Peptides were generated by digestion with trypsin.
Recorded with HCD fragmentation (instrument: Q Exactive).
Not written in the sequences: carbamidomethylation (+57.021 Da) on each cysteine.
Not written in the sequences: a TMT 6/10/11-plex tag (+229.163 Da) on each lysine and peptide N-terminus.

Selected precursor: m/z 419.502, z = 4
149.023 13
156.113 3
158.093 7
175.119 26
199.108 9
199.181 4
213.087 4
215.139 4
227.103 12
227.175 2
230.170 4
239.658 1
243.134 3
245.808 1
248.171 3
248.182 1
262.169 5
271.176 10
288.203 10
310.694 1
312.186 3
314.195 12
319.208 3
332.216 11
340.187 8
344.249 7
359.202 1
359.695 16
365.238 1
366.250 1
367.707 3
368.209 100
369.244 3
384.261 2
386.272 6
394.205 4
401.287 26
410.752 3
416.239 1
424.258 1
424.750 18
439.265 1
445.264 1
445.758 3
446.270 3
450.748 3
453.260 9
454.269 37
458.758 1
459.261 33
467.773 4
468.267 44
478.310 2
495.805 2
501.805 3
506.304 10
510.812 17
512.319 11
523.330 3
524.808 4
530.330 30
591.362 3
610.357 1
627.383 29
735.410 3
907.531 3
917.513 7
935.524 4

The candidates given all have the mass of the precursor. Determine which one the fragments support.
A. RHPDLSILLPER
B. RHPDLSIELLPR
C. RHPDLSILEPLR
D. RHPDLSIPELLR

Option D.

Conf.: almost certain
Fragment annotation: 368.209 b4(2+); 468.267 b6(2+); 459.261 b6-H2O(2+); 530.330 y4; 627.383 y5; 401.287 y3; 175.119 y1; 424.750 b5(2+); 359.695 b4-NH3(2+); 314.195 y5(2+); 227.103 int(PE); 512.319 y4-H2O; 288.203 y2; 271.176 y2-NH3; 506.304 b2-NH3; 199.108 int(PE-CO); 340.187 int(IPE); 917.513 b6-H2O; 158.093 y1-NH3; 386.272 b1; 262.169 b2(2+); 213.087 int(PD); 199.181 int(LL-CO); 524.808 b7(2+); 215.139 int(EL-CO); 935.524 b6; 230.170 tag ion; 243.134 int(EL); 735.410 b4; 907.531 a6; 523.330 b2; 384.261 y3-NH3; 227.175 int(LL); 416.239 b5-NH3(2+); 310.694 b3(2+); 610.357 y5-NH3; 359.202 b4-H2O(2+); 245.808 b4(3+)